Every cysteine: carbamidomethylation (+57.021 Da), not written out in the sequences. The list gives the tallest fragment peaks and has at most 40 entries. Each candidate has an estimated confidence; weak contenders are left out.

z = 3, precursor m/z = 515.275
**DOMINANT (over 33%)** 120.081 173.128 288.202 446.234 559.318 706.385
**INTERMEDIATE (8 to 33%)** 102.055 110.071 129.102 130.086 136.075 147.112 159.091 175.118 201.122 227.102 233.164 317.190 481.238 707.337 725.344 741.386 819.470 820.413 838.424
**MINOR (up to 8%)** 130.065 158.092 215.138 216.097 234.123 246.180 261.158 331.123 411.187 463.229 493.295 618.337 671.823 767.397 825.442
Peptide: EGKPSPEIFLEAAR (probable, 90%)
Formula: C69H110N18O22
Calculated monoisotopic mass: 1542.8042 Da
Explained intensity: 55%
Cleavages seen: 6 of 13
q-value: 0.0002
Protein: riboflavin kinase (AXG93_2839s1320, A0A176VGX9)
Species: Marchantia polymorpha
Neutral mass: 1542.803 Da
Fragment assignments: 175.118 is y1, 317.190 is y3, 446.234 is y4, 559.318 is y5, 706.385 is y6, 819.470 is y7, 725.344 is b7, 838.424 is b8, 158.092 is y1-NH3, 481.238 is b5-H2O, 707.337 is b7-H2O, 820.413 is b8-H2O, 102.055 is a1, 227.102 is int. PE, 233.164 is int. IF-CO, 261.158 is int. IF, 411.187 is int. PSPE, 120.081 is immonium F

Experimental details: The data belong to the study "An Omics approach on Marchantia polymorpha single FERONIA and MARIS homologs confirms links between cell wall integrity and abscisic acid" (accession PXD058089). Source organism: Marchantia polymorpha. Proteins were digested with trypsin. Tandem mass spectra were obtained on Q Exactive Plus by means of HCD fragmentation.